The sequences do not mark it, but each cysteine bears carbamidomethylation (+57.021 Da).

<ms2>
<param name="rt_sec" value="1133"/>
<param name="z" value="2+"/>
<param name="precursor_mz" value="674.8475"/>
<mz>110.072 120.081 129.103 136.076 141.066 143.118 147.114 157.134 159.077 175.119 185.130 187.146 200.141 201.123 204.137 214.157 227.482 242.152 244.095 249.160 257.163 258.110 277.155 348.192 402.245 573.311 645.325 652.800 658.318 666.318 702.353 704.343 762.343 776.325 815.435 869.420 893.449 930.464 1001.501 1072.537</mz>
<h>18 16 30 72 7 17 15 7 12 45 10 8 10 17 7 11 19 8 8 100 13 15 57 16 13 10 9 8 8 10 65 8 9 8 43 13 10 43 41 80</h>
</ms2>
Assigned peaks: y1 175.119, y3 402.245, y5 645.325, y6 702.353, y7 815.435, y8 930.464, y9 1001.501, y10 1072.537, b2 277.155, b3 348.192, a2 249.160, int LA-28 157.134, int LA 185.130, int AAD 258.110, immonium Y 136.076
Sequences that fit:
1. YLAADIGQDNIR | firm, 99%
Modified residues: none
Formula: C58H93N17O20
Calculated monoisotopic mass: 1347.6783 Da
Precursor error: +1.6 ppm
Measured neutral mass: 1347.680 Da
Order taken from the database: Y1-L2, Q8-D9, N10-I11

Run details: The enzyme used for digestion was trypsin. Acquired on Q Exactive HF with HCD.